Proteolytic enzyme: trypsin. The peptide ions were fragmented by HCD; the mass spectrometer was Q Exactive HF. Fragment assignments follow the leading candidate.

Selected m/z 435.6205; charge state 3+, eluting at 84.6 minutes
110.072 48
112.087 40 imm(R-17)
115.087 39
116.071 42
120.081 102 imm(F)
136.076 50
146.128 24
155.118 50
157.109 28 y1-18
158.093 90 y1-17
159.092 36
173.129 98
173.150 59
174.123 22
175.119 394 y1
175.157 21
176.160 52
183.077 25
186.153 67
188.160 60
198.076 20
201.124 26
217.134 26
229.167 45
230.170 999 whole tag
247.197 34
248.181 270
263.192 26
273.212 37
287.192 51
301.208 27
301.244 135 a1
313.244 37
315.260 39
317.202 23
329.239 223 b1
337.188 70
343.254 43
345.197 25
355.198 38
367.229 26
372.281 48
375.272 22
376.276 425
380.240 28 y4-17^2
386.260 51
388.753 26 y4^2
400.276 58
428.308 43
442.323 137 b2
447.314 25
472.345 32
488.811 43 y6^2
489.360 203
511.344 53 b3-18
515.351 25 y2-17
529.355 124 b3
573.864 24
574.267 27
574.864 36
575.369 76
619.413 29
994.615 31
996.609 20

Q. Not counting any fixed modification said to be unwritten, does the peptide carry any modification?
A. Yes, as follows: a TMT 6/10/11-plex tag on the N-terminus and a TMT 6/10/11-plex tag on K6.

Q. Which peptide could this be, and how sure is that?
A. (tmt)-VISPFK(tmt)R
Confidence: 90%

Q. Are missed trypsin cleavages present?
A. 1 missed, following K6.

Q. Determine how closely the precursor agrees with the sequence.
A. Using the theoretical m/z of 435.6200, one obtains an error of +1.1 ppm.

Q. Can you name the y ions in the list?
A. y1, y4 and y6.